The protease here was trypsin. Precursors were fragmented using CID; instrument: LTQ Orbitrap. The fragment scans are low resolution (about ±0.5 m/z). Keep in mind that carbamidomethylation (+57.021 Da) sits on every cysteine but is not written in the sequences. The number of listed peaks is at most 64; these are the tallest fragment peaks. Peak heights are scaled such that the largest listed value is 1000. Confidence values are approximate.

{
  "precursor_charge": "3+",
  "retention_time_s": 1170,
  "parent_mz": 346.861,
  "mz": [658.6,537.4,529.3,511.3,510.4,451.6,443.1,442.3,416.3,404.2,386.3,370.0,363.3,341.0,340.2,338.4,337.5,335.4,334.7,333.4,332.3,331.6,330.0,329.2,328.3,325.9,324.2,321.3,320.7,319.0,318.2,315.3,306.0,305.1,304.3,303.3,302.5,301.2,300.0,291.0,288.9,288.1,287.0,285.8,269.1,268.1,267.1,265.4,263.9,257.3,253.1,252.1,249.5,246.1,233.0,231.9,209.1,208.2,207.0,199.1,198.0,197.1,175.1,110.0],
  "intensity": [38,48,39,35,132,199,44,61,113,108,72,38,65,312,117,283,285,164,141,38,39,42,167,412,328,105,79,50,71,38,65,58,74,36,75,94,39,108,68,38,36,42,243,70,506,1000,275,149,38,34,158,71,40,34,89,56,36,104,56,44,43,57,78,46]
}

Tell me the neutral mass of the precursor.
Taking the proton mass 1.00728 off the m/z and then multiplying by 3 gives 1037.561 Da.

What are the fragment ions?
175.1 [y(1)], 252.1 [b(2)], 265.4 [y(4)++], 303.3 [y(2)], 341.0 [prec-H2O+++], 363.3 [b(3)-H2O], 416.3 [y(3)], 451.6 [y(7)++], 510.4 [b(4)], 511.3 [b(4) M+1], 658.6 [y(5)]

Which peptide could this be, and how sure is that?
1. HNEELLKR [confident, 99%]

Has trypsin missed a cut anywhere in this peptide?
No cut occurred after K7, so the count is 1.

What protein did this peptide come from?
Structural maintenance of chromosomes protein 6 (SMC6, Q96SB8), residues 698 to 705.